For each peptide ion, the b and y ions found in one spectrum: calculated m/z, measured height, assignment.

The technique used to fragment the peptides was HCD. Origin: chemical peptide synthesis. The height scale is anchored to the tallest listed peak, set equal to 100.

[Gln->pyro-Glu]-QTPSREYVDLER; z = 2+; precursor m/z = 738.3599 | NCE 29
175.12	45	y1
304.16	3	y2
417.25	100	y3
532.27	12	y4
553.27	6	b5
631.34	4	y5
632.32	9	y10 2+
682.32	3	b6
794.40	12	y6
845.38	6	b7
923.45	12	y7
944.45	7	b8
1059.47	94	b9
1172.56	9	b10
1301.60	25	b11

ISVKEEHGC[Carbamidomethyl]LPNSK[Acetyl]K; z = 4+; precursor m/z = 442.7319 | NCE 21
147.11	3	y1
201.12	4	b2
202.63	1	y3 2+
308.18	26	y5 2+
317.22	5	y2
347.50	5	b9 3+
404.25	28	y3
455.56	1	b12 3+
484.57	2	b13 3+
490.25	2	y12 3+
518.29	27	y4
520.75	64	b9 2+
523.27	4	y13 3+
552.28	10	y14 3+
577.29	100	b10 2+
615.35	21	y5
625.81	1	b11 2+
682.84	5	b12 2+
1040.48	3	b9

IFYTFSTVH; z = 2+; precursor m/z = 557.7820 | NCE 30
156.08	49	y1
255.15	20	y2
261.16	76	b2
356.19	10	y3
424.22	5	b3
427.71	2	y7 2+
443.22	23	y4
525.27	3	b4
590.29	36	y5
691.34	51	y6
854.40	100	y7
1001.47	22	y8

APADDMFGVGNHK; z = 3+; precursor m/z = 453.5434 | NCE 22
169.10	15	b2
277.66	5	y5 2+
306.17	15	y6 2+
379.70	8	y7 2+
445.22	5	y8 2+
455.24	38	y4
470.19	8	b5
502.73	8	y9 2+
554.30	10	y5
560.25	15	y10 2+
595.77	100	y11 2+
601.23	23	b6
611.33	44	y6
644.29	54	y12 2+
758.39	10	y7
805.32	10	b8

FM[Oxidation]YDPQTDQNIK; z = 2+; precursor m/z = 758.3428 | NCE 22
147.11	9	y1
295.11	73	b2
458.17	18	b3
472.25	5	y8 2+
502.30	9	y4
573.20	68	b4
617.33	9	y5
684.81	9	y11 2+
718.37	9	y6
798.31	5	b6
943.48	100	y8
1058.51	27	y9
1221.57	68	y10
1369.57	5	b11

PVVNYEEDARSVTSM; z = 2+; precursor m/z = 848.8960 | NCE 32
150.06	5	y1
197.13	100	b2
237.09	9	y2
296.20	24	b3
338.14	4	y3
410.24	18	b4
573.30	7	b5
630.80	3	b11 2+
680.34	9	y6
730.85	1	b13 2+
751.38	38	y7
866.40	12	y8
946.42	2	b8
995.45	17	y9
1124.49	31	y10
1173.55	2	b10
1260.59	1	b11
1287.55	28	y11
1359.65	2	b12
1401.60	48	y12
1460.70	1	b13
1500.66	49	y13
1599.73	8	y14

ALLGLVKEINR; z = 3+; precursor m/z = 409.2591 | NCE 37
175.12	19	y1
185.13	21	b2
289.16	8	y2
330.20	19	y5 2+
379.73	10	y6 2+
402.25	32	y3
436.27	3	y7 2+
464.78	19	y8 2+
521.32	8	y9 2+
531.29	74	y4
659.38	100	y5
758.45	45	y6
871.54	5	y7
928.56	16	y8

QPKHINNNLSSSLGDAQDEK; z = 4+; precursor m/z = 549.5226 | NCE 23
147.11	3	y1
276.16	4	y2
295.64	2	y5 2+
353.16	3	y6 2+
381.67	12	y7 2+
382.87	3	b10 3+
391.18	5	y3
438.21	10	y8 2+
473.75	5	b8 2+
519.24	10	y4
530.29	8	b9 2+
573.80	4	b10 2+
590.28	21	y5
617.32	7	b11 2+
625.30	1	y12 2+
660.84	30	b12 2+
705.30	23	y6
717.38	4	b13 2+
745.89	2	b14 2+
762.33	100	y7
803.40	3	b15 2+
875.41	9	y8
962.44	3	y9
1049.47	1	y10

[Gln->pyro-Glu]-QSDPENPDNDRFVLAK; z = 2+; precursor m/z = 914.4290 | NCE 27
147.11	10	y1
218.15	14	y2
331.23	12	y3
411.15	7	b4
430.30	3	y4
481.77	2	y8 2+
540.19	10	b5
587.81	12	y10 2+
626.25	3	b11 2+
644.84	18	y11 2+
654.24	6	b6
699.78	2	b12 2+
709.36	2	y12 2+
733.47	5	y6
757.88	100	y13 2+
962.54	8	y8
1077.57	2	y9
1174.62	34	y10
1288.66	6	y11
1398.56	4	b12
1497.62	10	b13
1610.71	5	b14
1681.75	6	b15

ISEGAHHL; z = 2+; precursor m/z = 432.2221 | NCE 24
201.12	32	b2
269.16	5	y2
332.16	8	y6 2+
366.67	10	b7 2+
375.68	36	y7 2+
406.22	5	y3
477.26	3	y4
534.28	28	y5
663.32	54	y6
732.34	10	b7
750.35	100	y7